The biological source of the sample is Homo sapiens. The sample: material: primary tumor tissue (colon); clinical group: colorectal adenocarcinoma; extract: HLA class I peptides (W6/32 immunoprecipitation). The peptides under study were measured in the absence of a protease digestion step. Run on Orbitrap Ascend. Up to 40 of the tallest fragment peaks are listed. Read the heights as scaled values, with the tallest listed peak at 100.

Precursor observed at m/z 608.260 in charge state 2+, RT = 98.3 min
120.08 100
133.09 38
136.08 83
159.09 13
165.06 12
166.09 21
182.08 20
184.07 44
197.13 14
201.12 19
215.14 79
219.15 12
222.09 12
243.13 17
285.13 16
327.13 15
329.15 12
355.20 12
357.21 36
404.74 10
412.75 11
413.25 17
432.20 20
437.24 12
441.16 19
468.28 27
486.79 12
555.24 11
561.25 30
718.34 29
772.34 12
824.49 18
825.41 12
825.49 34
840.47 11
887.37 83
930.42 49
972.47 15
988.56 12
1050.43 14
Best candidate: FHFEPNDYF (almost certain)
Modifications: none
Formula: C60H70N12O16
Calculated monoisotopic mass: 1214.5033 Da
Bonds covered: 6 of 8
Protein: Nucleosome assembly protein 1-like 4 (NAP1L4, Q99733)
Taxon: Homo sapiens
Stretches of unproven order: F1-H2, P5-N6
Peak assignments:
120.08  imm(F)
136.08  imm(Y)
166.09  y(1)
285.13  b(2)
327.13  int. PND
329.15  y(2)
432.20  b(3)
561.25  b(4)
772.34  b(6)
887.37  b(7)
1050.43  b(8)